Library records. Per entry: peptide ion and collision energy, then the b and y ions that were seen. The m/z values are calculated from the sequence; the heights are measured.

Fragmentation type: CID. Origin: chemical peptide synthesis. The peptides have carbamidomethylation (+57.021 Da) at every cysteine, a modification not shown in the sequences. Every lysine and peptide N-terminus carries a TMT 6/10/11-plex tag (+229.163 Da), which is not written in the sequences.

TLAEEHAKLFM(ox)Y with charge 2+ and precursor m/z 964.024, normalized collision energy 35
331.218 4 b1
444.302 8 b2
515.339 9 b3
644.382 17 b4
669.893 53 b8^2
726.435 34 b9^2
773.424 27 b5
799.969 100 b10^2
873.487 25 b11^2
910.483 28 b6
946.527 27 y5
981.520 10 b7
1017.564 11 y6
1154.623 12 y7
1283.666 7 y8
1338.778 4 b8
1412.708 4 y9
1451.862 2 b9
1483.745 5 y10
1596.829 2 y11
1598.931 1 b10

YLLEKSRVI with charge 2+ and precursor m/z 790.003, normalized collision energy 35
387.271 2 y3
393.234 19 b1
416.284 7 y5^2
474.303 6 y4
480.806 1 y6^2
506.318 20 b2
537.348 2 y7^2
553.355 6 b5^2
593.890 5 y8^2
596.871 5 b6^2
619.402 13 b3
674.921 100 b7^2
724.456 46 b8^2
748.444 23 b4
831.561 29 y5
960.604 20 y6
1073.688 19 y7
1105.702 6 b5
1186.772 19 y8
1192.734 3 b6

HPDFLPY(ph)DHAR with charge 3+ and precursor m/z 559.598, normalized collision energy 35
290.158 11 b3^2
363.692 42 b4^2
367.229 7 b1
383.215 3 y3
420.234 100 b5^2
468.761 1 b6^2
476.208 7 y7^2
498.242 1 y4
549.742 7 y8^2
579.309 6 b3
647.789 2 b8^2
655.782 6 y10^2
716.318 2 b9^2
726.377 11 b4
741.272 2 y5
838.324 44 y6
839.461 45 b5
951.408 1 y7

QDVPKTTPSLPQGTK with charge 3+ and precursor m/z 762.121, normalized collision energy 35
358.229 11 b1
376.276 27 y1
380.232 14 y5^2
436.774 3 y6^2
473.256 84 b2
477.323 10 y2
513.821 16 b5^2
528.816 6 y8^2
534.345 53 y3
564.345 23 b6^2
572.324 36 b3
579.340 4 y9^2
614.869 70 b7^2
629.864 4 y10^2
662.403 14 y4
663.395 10 b8^2
706.911 100 b9^2
759.456 1 y5
763.453 3 b10^2
808.493 3 y11^2
811.980 4 b11^2
857.019 87 y12^2
872.540 11 y6
876.009 17 b12^2
904.520 6 b13^2
906.553 59 y13^2
955.043 16 b14^2
959.572 6 y7
964.067 21 y14^2
1026.635 4 b5
1056.625 83 y8
1127.682 1 b6
1157.673 7 y9
1228.730 9 b7
1258.720 6 y10
1412.815 1 b9
1525.899 9 b10

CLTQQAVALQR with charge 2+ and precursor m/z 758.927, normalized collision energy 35
293.687 2 y5^2
303.178 5 y2
329.206 7 y6^2
390.201 84 b1
416.262 25 y3
457.264 22 y8^2
487.299 65 y4
503.285 54 b2
507.788 1 y9^2
586.367 57 y5
604.333 50 b3
657.404 39 y6
732.391 55 b4
785.463 50 y7
860.450 70 b5
913.521 56 y8
931.487 91 b6
1014.569 86 y9
1030.555 99 b7
1101.592 79 b8
1127.653 100 y10
1214.677 44 b9
1342.735 48 b10

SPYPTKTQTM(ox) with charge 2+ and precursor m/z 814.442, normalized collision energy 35
317.202 60 b1
566.842 20 b6^2
577.318 40 b3
656.344 40 y9^2
681.395 80 b8^2
731.919 100 b9^2
1051.566 40 y7
1311.682 60 y9

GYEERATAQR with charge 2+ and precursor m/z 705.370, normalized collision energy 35
287.192 6 b1
303.178 2 y2
351.704 5 y6^2
374.215 5 y3
416.225 9 y7^2
432.724 4 b5^2
450.255 14 b2
475.262 14 y4
480.746 1 y8^2
518.767 1 b7^2
546.299 63 y5
554.285 7 b8^2
562.278 15 y9^2
579.298 100 b3
618.315 51 b9^2
708.340 11 b4
831.443 49 y7
864.441 19 b5
935.478 4 b6
960.486 4 y8
1036.526 4 b7
1107.563 7 b8
1235.622 62 b9

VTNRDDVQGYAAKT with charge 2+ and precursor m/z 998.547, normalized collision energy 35
329.239 2 b1
430.286 2 b2
477.323 6 y2
484.274 1 y7^2
515.280 1 b7^2
533.808 1 y8^2
544.329 4 b3
548.361 8 y3
607.820 2 b9^2
619.398 8 y4
689.352 3 b10^2
700.430 21 b4
724.870 5 b11^2
726.886 6 y11^2
760.389 4 b12^2
782.461 10 y5
783.907 2 y12^2
815.457 33 b5
834.431 6 y13^2
839.482 20 y6
930.484 93 b6
939.018 100 b13^2
967.541 80 y7
1029.553 6 b7
1066.609 47 y8
1157.611 8 b8
1181.636 26 y9
1214.633 4 b9
1296.663 5 y10
1377.696 8 b10
1448.733 6 b11
1452.764 1 y11
1519.770 10 b12
1566.807 1 y12
1667.855 2 y13